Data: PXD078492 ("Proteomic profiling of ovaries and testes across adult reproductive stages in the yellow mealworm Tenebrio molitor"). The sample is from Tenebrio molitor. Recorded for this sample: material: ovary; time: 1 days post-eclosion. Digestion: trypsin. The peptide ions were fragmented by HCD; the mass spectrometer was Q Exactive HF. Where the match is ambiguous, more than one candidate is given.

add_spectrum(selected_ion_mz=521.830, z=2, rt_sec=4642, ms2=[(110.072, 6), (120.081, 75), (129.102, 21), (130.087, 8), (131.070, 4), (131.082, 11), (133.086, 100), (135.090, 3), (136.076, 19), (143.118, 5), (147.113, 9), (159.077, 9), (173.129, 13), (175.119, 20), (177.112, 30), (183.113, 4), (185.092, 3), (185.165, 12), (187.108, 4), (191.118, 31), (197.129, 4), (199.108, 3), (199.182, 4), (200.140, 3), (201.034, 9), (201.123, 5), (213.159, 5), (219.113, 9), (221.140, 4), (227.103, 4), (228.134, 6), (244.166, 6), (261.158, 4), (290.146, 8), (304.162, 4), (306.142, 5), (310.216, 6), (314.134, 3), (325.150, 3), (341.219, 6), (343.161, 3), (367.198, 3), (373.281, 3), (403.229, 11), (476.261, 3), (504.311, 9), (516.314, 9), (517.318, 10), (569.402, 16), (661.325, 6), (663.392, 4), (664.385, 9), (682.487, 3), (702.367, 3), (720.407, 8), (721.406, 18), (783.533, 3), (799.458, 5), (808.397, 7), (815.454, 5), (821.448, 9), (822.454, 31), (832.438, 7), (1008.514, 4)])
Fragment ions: y1 at 147.113, y3 at 373.281, y5 at 569.402, y6 at 682.487, y7 at 783.533, b2 at 159.077, y1-H2O at 129.102, y1-NH3 at 130.087, b4-H2O at 343.161, a2 at 131.082
Putative peptide: SATTIPVLLK
Assignment confidence: 90%
Molecular formula: C48H87N11O14
Monoisotopic mass: 1041.6434 Da
Bond coverage: 6 of 9
Taxon: Tenebrio molitor